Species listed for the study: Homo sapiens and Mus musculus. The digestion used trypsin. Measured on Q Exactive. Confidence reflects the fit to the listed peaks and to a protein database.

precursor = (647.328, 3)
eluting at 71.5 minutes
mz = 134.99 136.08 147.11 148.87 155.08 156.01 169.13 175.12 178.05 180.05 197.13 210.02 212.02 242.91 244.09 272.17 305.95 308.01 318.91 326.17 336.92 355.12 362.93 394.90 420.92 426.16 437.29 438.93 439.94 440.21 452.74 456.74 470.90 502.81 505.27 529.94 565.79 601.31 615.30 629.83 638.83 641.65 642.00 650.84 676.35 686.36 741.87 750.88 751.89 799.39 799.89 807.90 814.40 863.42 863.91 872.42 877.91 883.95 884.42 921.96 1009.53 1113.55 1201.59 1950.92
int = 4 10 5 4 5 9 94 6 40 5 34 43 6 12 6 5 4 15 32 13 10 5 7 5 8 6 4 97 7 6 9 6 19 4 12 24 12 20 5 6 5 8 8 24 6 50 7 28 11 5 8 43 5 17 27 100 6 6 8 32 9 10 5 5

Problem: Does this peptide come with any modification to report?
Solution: No.

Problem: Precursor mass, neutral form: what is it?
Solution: 1938.962 Da, which is the difference m/z − 1.00728 multiplied by 3.

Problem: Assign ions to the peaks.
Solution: {"y1": 175.12, "y2": 272.17, "y7(2+)": 452.74, "y9(2+)": 565.79, "y10(2+)": 601.31, "y11(2+)": 650.84, "y12(2+)": 686.36, "y13(2+)": 750.88, "y14(2+)": 807.90, "y15(2+)": 872.42, "y16(2+)": 921.96, "b2": 197.13, "b3": 326.17, "b4": 440.21, "y9-NH3": 1113.55, "y13-H2O(2+)": 741.87, "y14-NH3(2+)": 799.39, "y15-H2O(2+)": 863.42, "y15-NH3(2+)": 863.91, "a2": 169.13, "prec-NH3(3+)": 641.65, "int(EN)": 244.09, "y14-NH3(2+)+i": 799.89}

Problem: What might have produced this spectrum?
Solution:
* PVENEAVAPEFTNRNPR, 99%

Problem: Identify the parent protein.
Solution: Large ribosomal subunit protein uL18m (MRPL18, Q9H0U6, Homo sapiens), residues 38 to 54.

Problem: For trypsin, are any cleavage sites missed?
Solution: 1, namely after R14.

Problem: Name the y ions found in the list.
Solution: y1, y2, y7, y9, y10, y11, y12, y13, y14, y15 and y16.

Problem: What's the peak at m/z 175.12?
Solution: At m/z 175.12 the ion is y1, which denotes the last residue (R), charge 1+.